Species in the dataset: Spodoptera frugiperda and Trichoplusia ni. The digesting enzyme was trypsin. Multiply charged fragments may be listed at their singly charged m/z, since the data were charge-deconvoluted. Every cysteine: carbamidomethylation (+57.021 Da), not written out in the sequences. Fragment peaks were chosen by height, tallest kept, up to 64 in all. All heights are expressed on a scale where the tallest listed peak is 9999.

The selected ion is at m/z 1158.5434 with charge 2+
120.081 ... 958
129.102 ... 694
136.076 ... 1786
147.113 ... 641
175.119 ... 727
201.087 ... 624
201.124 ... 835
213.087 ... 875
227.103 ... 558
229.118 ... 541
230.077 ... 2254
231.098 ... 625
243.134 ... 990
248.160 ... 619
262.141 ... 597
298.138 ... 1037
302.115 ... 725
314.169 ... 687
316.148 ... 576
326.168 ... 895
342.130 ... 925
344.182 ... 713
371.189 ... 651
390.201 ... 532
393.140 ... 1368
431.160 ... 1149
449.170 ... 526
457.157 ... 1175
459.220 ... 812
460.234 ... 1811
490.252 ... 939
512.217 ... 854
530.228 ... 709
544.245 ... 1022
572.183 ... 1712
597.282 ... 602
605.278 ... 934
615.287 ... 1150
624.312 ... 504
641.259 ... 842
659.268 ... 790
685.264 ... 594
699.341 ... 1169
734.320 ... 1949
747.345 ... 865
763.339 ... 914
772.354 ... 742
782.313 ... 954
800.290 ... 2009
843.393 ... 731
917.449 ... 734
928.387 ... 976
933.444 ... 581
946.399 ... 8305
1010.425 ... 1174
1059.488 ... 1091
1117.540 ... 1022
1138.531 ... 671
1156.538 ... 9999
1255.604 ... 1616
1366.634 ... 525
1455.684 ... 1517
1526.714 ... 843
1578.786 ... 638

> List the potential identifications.
EVSMTELAAEVPLPDEDDLDK
Match probability: 99%

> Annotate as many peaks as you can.
y1-H2O at 129.102, y1 at 147.113, int(AE) at 201.087, a2 at 201.124, int(PD) at 213.087, b2 at 229.118, int(TE) at 231.098, int(EL) at 243.134, y2 at 262.141, b3-H2O at 298.138, int(ELA) at 314.169, b3 at 316.148, int(EVP) at 326.168, int(PDE) at 342.130, int(TEL) at 344.182, int(AAEV) at 371.189, int(SMTE) at 449.170, int(PDED) at 457.157, y4 at 490.252, b5-H2O at 530.228, int(PDEDD) at 572.183, y5 at 605.278, b6-H2O at 659.268, int(PDEDDL) at 685.264, y6 at 734.320, b7-H2O at 772.354, b8-H2O at 843.393, y8-H2O at 928.387, y8 at 946.399, y9 at 1059.488, y10-H2O at 1138.531, y10 at 1156.538, y11 at 1255.604, y12-H2O at 1366.634, y13 at 1455.684, y14 at 1526.714

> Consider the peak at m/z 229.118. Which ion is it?
The identity of the m/z 229.118 peak is b2: the first 2 residues (EV), charge 1+.

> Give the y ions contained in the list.
y1, y2, y4, y5, y6, y8, y9, y10, y11, y13 and y14.